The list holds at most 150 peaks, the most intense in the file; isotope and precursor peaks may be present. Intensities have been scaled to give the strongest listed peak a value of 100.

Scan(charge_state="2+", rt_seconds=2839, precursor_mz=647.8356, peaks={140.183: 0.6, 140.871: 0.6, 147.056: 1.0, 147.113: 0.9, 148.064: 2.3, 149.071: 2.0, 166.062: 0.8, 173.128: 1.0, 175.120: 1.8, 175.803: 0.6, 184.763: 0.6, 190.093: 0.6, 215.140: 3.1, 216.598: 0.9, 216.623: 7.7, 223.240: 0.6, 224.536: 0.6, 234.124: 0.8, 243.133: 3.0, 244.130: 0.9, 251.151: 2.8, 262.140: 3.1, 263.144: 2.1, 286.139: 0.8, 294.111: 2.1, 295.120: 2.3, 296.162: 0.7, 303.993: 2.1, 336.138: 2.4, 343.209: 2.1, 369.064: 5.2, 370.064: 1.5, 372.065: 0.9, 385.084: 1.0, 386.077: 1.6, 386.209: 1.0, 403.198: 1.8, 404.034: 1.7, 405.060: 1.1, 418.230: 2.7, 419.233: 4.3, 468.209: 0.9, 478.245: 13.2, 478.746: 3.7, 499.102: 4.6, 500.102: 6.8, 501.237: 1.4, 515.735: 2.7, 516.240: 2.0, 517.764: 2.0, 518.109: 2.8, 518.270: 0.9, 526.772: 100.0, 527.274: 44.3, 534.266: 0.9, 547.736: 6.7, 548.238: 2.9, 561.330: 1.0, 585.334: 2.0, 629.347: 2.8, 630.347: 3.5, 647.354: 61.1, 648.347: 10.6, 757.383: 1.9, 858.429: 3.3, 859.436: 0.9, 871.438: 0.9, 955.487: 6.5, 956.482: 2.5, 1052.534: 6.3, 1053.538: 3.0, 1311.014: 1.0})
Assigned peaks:
175.120,y1
343.209,y3
585.334,y5
757.383,y7
858.429,y8
955.487,y9
478.245,y9^2
1052.534,y10
526.772,y10^2
243.133,b2
517.764,y10-H2O^2
419.233,b4-H2O
215.140,a2
296.162,int PPT
468.209,int PPTGD
478.746,y9^2 13C
518.270,y10-H2O^2 13C
527.274,y10^2 13C
859.436,y8 13C
956.482,y9 13C
1053.538,y10 13C
Candidate peptides:
1. LEPPTGDELPAR - 0.99
Mods: none
Calculated mass: 1293.6565 Da
Mass error: +0.1 ppm
Intensity explained: 55%
Bond coverage: 7 of 11
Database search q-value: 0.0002
Protein match: Aconitate hydratase, mitochondrial (aco2, Q6PEI6)
Protein's organism: Danio rerio
Residues the ladder does not order: L1-E2, G6-D7, E8-L9, P10-A11

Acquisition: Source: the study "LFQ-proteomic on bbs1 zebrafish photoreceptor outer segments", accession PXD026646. organism=Danio rerio. Conditions of this sample: material: photoreceptor outer segments (retina); genotype: bbs1 knockout; time: adult, 5 months; extract: sucrose gradient enriched outer segments. Proteolysis: trypsin. Instrument: Q Exactive HF; fragmentation: HCD.